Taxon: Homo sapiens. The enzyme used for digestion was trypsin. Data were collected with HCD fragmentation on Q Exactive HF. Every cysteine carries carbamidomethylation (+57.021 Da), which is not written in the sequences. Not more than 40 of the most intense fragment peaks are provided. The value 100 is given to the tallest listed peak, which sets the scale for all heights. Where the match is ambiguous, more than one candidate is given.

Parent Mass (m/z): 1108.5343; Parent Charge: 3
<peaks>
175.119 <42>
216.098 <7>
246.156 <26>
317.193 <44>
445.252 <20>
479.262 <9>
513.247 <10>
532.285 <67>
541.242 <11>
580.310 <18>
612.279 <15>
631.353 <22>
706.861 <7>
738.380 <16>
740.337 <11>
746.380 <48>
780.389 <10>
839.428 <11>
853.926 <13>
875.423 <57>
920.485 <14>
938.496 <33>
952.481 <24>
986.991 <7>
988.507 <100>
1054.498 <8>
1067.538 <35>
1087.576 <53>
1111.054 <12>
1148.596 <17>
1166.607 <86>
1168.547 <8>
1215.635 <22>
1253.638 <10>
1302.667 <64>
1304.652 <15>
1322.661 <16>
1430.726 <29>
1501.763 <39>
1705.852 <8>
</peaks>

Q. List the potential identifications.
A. TPQGPVSATVEVSS[Phospho]PTGFAQSQVLEDVSQAAR (almost certain)

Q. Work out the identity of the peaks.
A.
- y1, 175.119
- QS internal, 216.098
- y2, 246.156
- y3, 317.193
- y4, 445.252
- PQGPV internal, 479.262
- y5, 532.285
- b6, 580.310
- y6, 631.353
- y13-18^2, 706.861
- b8, 738.380
- y7, 746.380
- b9, 839.428
- y8, 875.423
- b10-18, 920.485
- b10, 938.496
- y18^2, 952.481
- y19-98^2, 986.991
- y9, 988.507
- b11, 1067.538
- y10, 1087.576
- b12-18, 1148.596
- b12, 1166.607
- y11, 1215.635
- b13, 1253.638
- y12, 1302.667
- b14-98, 1322.661
- y13, 1430.726
- y14, 1501.763
- y16, 1705.852

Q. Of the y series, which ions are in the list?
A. y1, y2, y3, y4, y5, y6, y7, y8, y9, y10, y11, y12, y13, y14, y16 and y18.

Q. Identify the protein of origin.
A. Synemin (SYNM, O15061), residues 1094 to 1125.

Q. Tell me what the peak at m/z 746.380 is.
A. The ion at m/z 746.380 is y7, corresponding to the last 7 residues (DVSQAAR), charge 1+.

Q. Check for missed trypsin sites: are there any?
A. No site was missed.